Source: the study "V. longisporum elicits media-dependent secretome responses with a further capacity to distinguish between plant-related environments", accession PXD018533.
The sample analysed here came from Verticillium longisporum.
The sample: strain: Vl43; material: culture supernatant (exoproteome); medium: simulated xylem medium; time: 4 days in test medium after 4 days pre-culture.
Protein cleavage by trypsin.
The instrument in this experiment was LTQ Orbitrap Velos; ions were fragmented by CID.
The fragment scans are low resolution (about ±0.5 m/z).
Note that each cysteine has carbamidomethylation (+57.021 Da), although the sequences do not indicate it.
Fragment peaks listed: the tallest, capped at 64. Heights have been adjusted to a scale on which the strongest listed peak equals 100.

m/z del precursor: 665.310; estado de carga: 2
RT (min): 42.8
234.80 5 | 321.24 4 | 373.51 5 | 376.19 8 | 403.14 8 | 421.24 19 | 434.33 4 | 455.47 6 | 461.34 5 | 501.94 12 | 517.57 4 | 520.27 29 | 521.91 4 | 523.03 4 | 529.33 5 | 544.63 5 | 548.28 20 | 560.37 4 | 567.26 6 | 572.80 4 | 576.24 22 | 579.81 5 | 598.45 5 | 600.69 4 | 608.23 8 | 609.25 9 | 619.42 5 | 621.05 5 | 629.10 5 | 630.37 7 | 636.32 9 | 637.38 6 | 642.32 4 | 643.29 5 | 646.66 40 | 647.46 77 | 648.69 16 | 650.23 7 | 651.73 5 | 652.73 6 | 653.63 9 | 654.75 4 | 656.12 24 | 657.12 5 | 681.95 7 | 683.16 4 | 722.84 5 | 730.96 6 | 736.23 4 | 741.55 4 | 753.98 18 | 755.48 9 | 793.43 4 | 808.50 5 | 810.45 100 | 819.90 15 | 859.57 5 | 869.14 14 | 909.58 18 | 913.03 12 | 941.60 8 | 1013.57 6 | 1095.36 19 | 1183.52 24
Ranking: {"SFWVYADDAQK": "almost certain"}
Modified residues: none | Formula: C62H84N14O19 | Calculated monoisotopic mass: 1328.6037 Da | Intensity explained: 52% | Bonds covered: 7 of 10 | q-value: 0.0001 | Residues whose order the peaks leave open: S1-F2, D8-Q10
Fragment matches: 403.14 [b3-H2O+], 421.24 [b3+], 455.47 [y8++], 461.34 [y4+], 520.27 [b4+], 548.28 [y9++], 576.24 [y5+], 630.37 [y6-NH3+], 647.46 [y6+], 656.12 [precursor-H2O++], 736.23 [b6-H2O+], 793.43 [y7-NH3+], 810.45 [y7+], 909.58 [y8+], 1095.36 [y9+], 1183.52 [b10+]